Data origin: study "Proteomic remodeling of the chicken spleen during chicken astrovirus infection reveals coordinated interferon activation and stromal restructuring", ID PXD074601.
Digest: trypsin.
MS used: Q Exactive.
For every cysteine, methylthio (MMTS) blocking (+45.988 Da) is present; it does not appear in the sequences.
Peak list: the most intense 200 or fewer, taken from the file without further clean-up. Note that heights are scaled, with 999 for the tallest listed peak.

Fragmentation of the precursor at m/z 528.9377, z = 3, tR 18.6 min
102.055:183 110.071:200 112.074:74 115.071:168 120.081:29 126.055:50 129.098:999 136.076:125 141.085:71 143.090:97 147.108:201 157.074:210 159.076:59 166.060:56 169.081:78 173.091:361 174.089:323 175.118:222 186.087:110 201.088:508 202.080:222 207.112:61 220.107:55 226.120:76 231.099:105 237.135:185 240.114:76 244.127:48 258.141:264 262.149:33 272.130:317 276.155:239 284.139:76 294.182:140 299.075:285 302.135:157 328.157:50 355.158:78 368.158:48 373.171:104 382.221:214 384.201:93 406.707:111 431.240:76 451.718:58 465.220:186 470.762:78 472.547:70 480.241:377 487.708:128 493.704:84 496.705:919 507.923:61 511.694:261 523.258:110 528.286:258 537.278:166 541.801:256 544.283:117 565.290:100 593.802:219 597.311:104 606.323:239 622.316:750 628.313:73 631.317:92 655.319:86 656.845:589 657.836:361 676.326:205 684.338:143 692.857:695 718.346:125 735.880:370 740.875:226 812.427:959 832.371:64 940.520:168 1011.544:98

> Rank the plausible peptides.
NSATEAAKPARPDEK (99%)

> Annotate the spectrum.
y_2 at 276.155; y_7 at 812.427; y_8 at 940.520; y_8++ at 470.762; y_10++ at 541.801; y_11++ at 606.323; y_12++ at 656.845; y_14++ at 735.880; b_2 at 202.080; y_2-H2O at 258.141; y_3-H2O at 373.171; y_11-H2O++ at 597.311; a_2 at 174.089; precursor-NH3+++ at 523.258; int ATE at 302.135; int PARPD at 537.278; imm E at 102.055